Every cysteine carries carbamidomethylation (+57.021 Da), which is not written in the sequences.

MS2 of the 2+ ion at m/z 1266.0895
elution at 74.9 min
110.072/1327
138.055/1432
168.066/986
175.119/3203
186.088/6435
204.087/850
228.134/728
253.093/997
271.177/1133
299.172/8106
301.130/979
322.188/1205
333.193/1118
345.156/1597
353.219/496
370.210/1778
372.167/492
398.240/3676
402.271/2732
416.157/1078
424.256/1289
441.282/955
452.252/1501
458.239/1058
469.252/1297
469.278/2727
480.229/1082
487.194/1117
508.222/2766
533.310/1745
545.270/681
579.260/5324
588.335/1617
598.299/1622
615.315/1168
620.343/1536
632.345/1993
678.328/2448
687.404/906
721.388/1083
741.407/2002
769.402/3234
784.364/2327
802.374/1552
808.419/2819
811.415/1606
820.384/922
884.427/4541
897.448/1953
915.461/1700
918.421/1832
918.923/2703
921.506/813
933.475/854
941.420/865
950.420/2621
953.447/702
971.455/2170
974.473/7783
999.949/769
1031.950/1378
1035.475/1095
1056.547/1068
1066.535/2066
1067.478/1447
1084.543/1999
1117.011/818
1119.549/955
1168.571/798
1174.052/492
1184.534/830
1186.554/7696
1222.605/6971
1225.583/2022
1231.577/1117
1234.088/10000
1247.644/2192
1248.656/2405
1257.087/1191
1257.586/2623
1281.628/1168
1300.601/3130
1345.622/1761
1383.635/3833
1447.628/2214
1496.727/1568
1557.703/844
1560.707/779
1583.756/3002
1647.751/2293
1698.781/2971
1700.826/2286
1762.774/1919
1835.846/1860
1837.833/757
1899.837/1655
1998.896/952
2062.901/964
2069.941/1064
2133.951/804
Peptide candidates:
1. ANIVAYHDSIM(ox)NPDYNVEFFR, probability 99%
Modifications: oxidation on M11
Elemental formula: C114H163N29O35S
Theoretical neutral mass: 2530.1587 Da
Precursor error: +2.3 ppm
Intensity explained: 67%
Backbone bonds with an ion: 17 of 20
Explained peaks: 110.072: Imm-H; 175.119: y_1; 186.088: b_2; 228.134: int NI; 253.093: int HD; 271.177: a_3; 299.172: b_3; 301.130: int YH; 322.188: y_2; 372.167: int AYH; 398.240: b_4; 416.157: int YHD; 441.282: a_5; 452.252: b_5-NH3; 469.252: y_3; 469.278: b_5; 487.194: int AYHD; 598.299: y_4; 615.315: b_6-NH3; 632.345: b_6; 741.407: a_7; 769.402: b_7; 811.415: y_6; 884.427: b_8; 918.421: y_15-CH4SO²⁺; 918.923: y_15-CH4SO²⁺ 13C; 941.420: y_15-H2O²⁺; 950.420: y_15²⁺; 953.447: b_9-H2O; 971.455: b_9; 974.473: y_7; 1035.475: y_17-CH4SO²⁺; 1056.547: a_10; 1066.535: b_10-H2O; 1067.478: y_17²⁺; 1084.543: b_10; 1117.011: y_18²⁺; 1186.554: y_9; 1231.577: b_11; 1234.088: parent-CH4SO²⁺; 1257.087: parent-H2O²⁺; 1257.586: parent-NH3²⁺; 1281.628: b_12-CH4SO; 1300.601: y_10; 1345.622: b_12; 1383.635: y_11-CH4SO; 1447.628: y_11; 1496.727: y_12-CH4SO; 1557.703: b_14; 1560.707: y_12; 1583.756: y_13-CH4SO; 1647.751: y_13; 1698.781: y_14-CH4SO; 1762.774: y_14; 1835.846: y_15-CH4SO; 1899.837: y_15; 1998.896: y_16-CH4SO; 2062.901: b_18; 2069.941: y_17-CH4SO; 2133.951: y_17

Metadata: The sample is from Homo sapiens. Proteins were digested with trypsin. The fragmentation method was HCD.